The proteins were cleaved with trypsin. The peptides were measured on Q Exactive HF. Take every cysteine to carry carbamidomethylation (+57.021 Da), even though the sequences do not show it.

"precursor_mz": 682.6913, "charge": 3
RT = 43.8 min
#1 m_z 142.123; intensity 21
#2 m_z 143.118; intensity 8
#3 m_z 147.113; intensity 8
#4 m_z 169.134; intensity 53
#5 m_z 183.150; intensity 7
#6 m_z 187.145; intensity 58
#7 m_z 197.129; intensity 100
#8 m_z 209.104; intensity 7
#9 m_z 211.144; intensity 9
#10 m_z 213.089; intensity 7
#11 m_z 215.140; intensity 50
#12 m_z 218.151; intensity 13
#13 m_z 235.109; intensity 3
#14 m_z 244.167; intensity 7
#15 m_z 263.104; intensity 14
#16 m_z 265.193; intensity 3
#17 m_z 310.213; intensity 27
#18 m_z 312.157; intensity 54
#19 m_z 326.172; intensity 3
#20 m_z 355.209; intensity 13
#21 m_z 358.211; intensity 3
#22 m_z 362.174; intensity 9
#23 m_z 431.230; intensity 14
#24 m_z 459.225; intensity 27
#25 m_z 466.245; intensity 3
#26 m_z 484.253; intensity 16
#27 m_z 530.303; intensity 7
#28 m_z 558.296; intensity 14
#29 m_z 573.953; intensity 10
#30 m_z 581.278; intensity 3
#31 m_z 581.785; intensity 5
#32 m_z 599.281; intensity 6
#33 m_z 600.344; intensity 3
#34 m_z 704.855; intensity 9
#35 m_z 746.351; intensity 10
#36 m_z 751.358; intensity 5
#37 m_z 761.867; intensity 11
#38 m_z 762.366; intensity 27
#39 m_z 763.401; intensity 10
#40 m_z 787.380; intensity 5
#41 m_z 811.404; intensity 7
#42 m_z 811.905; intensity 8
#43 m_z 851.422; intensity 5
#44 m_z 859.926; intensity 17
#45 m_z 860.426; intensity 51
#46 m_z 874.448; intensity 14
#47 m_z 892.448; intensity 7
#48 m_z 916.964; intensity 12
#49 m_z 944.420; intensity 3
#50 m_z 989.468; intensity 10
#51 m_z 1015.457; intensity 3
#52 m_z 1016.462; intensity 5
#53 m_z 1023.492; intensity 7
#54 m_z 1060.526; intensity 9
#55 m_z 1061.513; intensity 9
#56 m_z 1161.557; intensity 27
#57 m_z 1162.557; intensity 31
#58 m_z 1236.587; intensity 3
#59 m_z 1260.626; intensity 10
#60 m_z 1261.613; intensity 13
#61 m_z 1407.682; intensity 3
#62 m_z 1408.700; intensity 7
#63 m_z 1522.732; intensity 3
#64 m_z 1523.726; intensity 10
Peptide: ITLPVDFVTADKFDEHAK 0.99
Mods: none; Formula: C94H144N22O29; Precursor error: +2.5 ppm; Cleavages seen: 16 of 17; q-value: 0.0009; Measured neutral mass: 2045.052 Da; Order taken from the database: I1-T2
Annotation: y1 (147.113), int(LP-28) (183.150), a2 (187.145), b2-18 (197.129), int(HA) (209.104), int(LP) (211.144), b2 (215.140), y2 (218.151), int(DF-28) (235.109), int(DF) (263.104), b3-18 (310.213), int(PVD) (312.157), y3 (355.209), int(VDF) (362.174), int(PVDF) (459.225), y4-18 (466.245), y4 (484.253), int(PVDFV) (558.296), y10^2+ (581.278), y5 (599.281), y6 (746.351), y13^2+ (761.867), y14^2+ (811.404), y14^2+ iso1 (811.905), y15-17^2+ (851.422), y15^2+ (859.926), y7 (874.448), y8 (989.468), y9 (1060.526), y10 (1161.557), y10 iso1 (1162.557), y11 (1260.626), y12 (1407.682), y13 (1522.732)